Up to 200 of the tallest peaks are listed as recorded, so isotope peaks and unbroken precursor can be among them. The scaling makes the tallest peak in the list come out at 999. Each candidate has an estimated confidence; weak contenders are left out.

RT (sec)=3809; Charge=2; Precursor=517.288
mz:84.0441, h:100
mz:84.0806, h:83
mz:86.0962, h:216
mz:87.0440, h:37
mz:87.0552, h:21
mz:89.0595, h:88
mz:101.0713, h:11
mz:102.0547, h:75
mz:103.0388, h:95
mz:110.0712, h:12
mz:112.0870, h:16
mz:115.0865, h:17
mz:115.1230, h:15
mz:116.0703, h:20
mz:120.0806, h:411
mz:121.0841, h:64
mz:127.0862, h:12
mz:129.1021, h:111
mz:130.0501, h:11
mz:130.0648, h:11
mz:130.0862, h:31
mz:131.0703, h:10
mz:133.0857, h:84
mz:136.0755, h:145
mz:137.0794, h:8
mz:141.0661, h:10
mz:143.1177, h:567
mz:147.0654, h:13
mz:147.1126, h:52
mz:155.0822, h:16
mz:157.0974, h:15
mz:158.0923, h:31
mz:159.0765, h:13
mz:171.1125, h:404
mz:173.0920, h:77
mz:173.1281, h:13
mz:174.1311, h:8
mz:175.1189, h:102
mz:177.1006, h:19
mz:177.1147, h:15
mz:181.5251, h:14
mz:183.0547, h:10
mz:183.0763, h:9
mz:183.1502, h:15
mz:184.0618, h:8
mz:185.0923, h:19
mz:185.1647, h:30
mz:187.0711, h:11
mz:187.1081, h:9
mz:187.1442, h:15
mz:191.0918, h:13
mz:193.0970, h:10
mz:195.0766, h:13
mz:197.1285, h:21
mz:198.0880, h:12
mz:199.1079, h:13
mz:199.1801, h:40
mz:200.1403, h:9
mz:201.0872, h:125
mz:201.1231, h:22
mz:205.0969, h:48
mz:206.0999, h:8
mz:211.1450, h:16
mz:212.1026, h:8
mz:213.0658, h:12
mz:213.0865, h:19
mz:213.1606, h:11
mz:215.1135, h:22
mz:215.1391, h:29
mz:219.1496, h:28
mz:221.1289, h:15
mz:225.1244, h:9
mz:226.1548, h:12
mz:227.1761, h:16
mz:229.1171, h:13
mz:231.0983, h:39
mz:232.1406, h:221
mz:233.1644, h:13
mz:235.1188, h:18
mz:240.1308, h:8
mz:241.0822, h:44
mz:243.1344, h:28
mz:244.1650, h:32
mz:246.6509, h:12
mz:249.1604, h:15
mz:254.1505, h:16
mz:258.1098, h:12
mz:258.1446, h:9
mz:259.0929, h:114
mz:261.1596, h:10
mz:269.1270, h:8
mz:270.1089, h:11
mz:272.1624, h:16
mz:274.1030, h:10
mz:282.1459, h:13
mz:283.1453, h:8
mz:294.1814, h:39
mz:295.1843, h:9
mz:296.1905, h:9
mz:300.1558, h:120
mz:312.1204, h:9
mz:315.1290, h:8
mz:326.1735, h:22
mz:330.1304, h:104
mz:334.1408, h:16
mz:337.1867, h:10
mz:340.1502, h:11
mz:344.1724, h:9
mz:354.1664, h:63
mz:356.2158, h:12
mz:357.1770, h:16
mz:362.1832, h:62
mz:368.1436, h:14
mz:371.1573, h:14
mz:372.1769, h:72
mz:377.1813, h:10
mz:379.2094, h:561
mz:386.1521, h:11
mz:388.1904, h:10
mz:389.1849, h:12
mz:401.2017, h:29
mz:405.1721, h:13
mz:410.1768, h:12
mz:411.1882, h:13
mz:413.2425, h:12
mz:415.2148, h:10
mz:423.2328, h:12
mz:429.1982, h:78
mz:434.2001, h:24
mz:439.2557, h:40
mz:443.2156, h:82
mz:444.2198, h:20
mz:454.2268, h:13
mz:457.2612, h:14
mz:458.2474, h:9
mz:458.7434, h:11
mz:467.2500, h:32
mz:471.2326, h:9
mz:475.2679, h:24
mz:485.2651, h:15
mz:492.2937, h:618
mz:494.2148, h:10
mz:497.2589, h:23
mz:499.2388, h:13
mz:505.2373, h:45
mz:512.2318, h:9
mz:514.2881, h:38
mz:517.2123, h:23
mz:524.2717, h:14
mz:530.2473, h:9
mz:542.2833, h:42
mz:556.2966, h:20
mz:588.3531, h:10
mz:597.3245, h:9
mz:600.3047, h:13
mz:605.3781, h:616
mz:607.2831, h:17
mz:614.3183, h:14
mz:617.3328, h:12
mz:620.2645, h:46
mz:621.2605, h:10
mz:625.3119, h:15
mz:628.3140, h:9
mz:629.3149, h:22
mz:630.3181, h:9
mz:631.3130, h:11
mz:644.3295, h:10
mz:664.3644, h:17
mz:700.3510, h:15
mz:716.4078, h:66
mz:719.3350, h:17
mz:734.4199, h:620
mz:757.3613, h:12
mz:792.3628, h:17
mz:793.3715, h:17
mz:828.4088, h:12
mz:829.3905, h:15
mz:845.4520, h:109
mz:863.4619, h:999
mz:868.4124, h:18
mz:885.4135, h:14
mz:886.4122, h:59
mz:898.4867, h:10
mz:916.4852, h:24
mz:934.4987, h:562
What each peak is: 175.1189 y1 +R | 232.1406 y2 +G | 379.2094 y3 +F | 492.2937 y4 +I | 246.6509 y4^2+ | 605.3781 y5 +L | 734.4199 y6 +E | 863.4619 y7 +E | 934.4987 y8 +A | 171.1125 b2 +VA | 300.1558 b3 +E | 429.1982 b4 +E | 542.2833 b5 +L | 158.0923 y1-NH3 | 215.1135 y2-NH3 | 362.1832 y3-NH3 | 475.2679 y4-NH3 | 588.3531 y5-NH3 | 716.4078 y6-H2O | 845.4520 y7-H2O | 423.2328 y7-H2O^2+ | 916.4852 y8-H2O | 458.7434 y8-H2O^2+ | 282.1459 b3-H2O | 411.1882 b4-H2O | 524.2717 b5-H2O | 143.1177 a2 | 272.1624 a3 | 401.2017 a4 | 514.2881 a5 | 173.0920 internal AE-CO | 177.1006 internal FG-CO | 183.0763 internal AE-H2O | 199.1801 internal LI-CO | 201.0872 internal AE | 205.0969 internal FG | 215.1391 internal EL-CO | 225.1244 internal EL-H2O | 227.1761 internal LI | 231.0983 internal EE-CO | 233.1644 internal IF-CO | 241.0822 internal EE-H2O | 243.1344 internal EL | 259.0929 internal EE | 261.1596 internal IF | 312.1204 internal AEE-H2O | 330.1304 internal AEE | 354.1664 internal EEL-H2O | 356.2158 internal ELI | 372.1769 internal EEL | 443.2156 internal AEEL | 84.0441 E-H2O immonium | 86.0962 L/I immonium | 102.0547 E immonium | 112.0870 R-NH3 immonium | 120.0806 F immonium | 121.0841 F immonium isotope | 206.0999 internal FG isotope | 444.2198 internal AEEL isotope
Rank 1: VAEELIFGR
Confidence: secure, 99%
Runners-up: none close
Calculated mass: 1032.5604 Da | Share of listed intensity explained: 76% | Cleavages seen: 8 of 8 | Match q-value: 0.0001 | Precursor neutral mass: 1032.561 Da

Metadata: The sample under study is from Lathyrus oleraceus. Digestion protease: trypsin. Tandem mass spectra were obtained on Orbitrap Eclipse.